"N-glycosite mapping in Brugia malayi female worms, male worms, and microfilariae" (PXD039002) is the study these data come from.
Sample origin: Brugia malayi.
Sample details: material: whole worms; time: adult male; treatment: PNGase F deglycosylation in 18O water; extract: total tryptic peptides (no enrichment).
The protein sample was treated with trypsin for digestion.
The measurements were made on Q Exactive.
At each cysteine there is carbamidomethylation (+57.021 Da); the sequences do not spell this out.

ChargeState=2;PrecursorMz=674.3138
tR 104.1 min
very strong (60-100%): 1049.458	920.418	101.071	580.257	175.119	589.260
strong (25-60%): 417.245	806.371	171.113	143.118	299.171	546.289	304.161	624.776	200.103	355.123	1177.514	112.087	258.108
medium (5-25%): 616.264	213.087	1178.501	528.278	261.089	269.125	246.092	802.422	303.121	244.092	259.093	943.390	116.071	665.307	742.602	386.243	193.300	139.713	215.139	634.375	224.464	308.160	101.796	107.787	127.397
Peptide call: VAQENMEEIER
Reliability: near certain
PTMs: none
Mass error: -0.4 ppm
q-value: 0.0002
Measured neutral mass: 1346.613 Da
Interpreted peaks: 1049.458 = y8; 920.418 = y7; 101.071 = Imm-Q; 580.257 = y9-H2O++; 175.119 = y1; 589.260 = y9++; 417.245 = y3; 806.371 = y6; 171.113 = b2; 143.118 = a2; 299.171 = b3; 546.289 = y4; 304.161 = y2; 624.776 = y10++; 200.103 = AQ internal; 1177.514 = y9; 112.087 = Imm-R-NH3; 258.108 = QE internal; 616.264 = y10-NH3++; 528.278 = y4-H2O; 261.089 = ME internal; 246.092 = NM internal; 244.092 = EN internal; 259.093 = EE internal; 665.307 = p-H2O++